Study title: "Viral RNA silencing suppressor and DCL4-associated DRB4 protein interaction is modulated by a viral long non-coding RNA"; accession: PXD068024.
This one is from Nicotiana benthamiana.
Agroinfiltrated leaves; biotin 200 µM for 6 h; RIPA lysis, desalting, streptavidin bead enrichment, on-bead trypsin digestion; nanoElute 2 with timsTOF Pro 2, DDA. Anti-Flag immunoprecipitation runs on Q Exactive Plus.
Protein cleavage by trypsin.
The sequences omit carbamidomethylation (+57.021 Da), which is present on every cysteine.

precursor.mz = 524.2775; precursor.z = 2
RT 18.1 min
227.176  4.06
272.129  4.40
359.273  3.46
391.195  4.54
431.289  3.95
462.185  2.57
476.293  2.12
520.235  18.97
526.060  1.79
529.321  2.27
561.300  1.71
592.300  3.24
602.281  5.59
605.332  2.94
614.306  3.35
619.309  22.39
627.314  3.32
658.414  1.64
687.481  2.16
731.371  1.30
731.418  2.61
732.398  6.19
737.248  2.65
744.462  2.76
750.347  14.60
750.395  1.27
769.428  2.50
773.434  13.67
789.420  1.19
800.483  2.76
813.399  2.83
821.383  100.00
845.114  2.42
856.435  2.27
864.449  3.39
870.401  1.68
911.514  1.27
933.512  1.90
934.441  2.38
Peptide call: LIAMVESER, probability 0.99
Modified residues: none
Mass error: -2.5 ppm
Explained intensity: 64%
Cleavages seen: 5 of 8
Residues whose order the peaks leave open: S7-R9
What each peak is:
227.176  4.06 <b2>
272.129  4.40 <?>
359.273  3.46 <?>
391.195  4.54 <y3>
431.289  3.95 <?>
462.185  2.57 <?>
476.293  2.12 <?>
520.235  18.97 <y4>
526.060  1.79 <?>
529.321  2.27 <?>
561.300  1.71 <?>
592.300  3.24 <?>
602.281  5.59 <y5-NH3>
605.332  2.94 <?>
614.306  3.35 <?>
619.309  22.39 <y5>
627.314  3.32 <?>
658.414  1.64 <?>
687.481  2.16 <?>
731.371  1.30 <?>
731.418  2.61 <?>
732.398  6.19 <?>
737.248  2.65 <?>
744.462  2.76 <?>
750.347  14.60 <y6>
750.395  1.27 <?>
769.428  2.50 <?>
773.434  13.67 <?>
789.420  1.19 <?>
800.483  2.76 <?>
813.399  2.83 <?>
821.383  100.00 <y7>
845.114  2.42 <?>
856.435  2.27 <?>
864.449  3.39 <?>
870.401  1.68 <?>
911.514  1.27 <?>
933.512  1.90 <?>
934.441  2.38 <?>